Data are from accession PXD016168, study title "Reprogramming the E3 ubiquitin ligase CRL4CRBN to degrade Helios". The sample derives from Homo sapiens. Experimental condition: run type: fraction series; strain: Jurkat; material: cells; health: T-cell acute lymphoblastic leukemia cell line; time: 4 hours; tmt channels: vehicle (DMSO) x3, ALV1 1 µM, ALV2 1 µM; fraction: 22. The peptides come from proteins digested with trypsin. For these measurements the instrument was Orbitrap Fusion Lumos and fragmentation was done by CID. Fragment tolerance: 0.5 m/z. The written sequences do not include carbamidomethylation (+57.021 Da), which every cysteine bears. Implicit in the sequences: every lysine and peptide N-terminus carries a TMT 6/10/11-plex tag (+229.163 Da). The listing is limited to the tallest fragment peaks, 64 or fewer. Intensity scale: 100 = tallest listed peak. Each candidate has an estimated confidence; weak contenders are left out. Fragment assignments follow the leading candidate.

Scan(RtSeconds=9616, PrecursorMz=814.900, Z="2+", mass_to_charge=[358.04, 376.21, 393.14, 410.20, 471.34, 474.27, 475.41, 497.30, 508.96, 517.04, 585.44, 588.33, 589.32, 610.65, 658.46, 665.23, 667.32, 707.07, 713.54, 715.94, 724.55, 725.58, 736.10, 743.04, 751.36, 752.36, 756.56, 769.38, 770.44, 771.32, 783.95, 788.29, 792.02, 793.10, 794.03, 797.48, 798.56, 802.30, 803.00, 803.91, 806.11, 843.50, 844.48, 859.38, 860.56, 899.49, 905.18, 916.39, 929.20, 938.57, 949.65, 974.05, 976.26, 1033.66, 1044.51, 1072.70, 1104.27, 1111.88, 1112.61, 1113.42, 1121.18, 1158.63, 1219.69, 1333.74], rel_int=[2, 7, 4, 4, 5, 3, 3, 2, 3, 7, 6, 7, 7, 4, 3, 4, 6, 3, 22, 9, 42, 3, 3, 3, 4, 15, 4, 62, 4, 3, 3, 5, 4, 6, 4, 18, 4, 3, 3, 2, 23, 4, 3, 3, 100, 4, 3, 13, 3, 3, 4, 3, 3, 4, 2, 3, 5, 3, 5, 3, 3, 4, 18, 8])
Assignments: 410.20: y3+, 471.34: b2+, 585.44: b3+, 713.54: b4+, 751.36: y6-H2O+, 752.36: y6-NH3+, 769.38: y6+, 770.44: y6+ M+1, 806.11: precursor-H2O++, 843.50: b5-NH3+, 844.48: b5-NH3+ M+1, 860.56: b5+, 899.49: y7-NH3+, 916.39: y7+, 1044.51: y8+, 1072.70: b7+, 1158.63: y9+, 1219.69: b8+, 1333.74: b9+
Proposed peptide: QLNQFPDFNNY (prob. 0.99)
Monoisotopic mass: 1627.7834 Da; Backbone bonds with an ion: 7 of 10; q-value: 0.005; Source protein: Transportin-2 (TNPO2, O14787); Location: 37-47; Protein's organism: Homo sapiens; Observed mass: 1627.785 Da; Termini: one end was not made by the enzyme; Residues the ladder does not order: Q1-L2, P6-D7, N10-Y11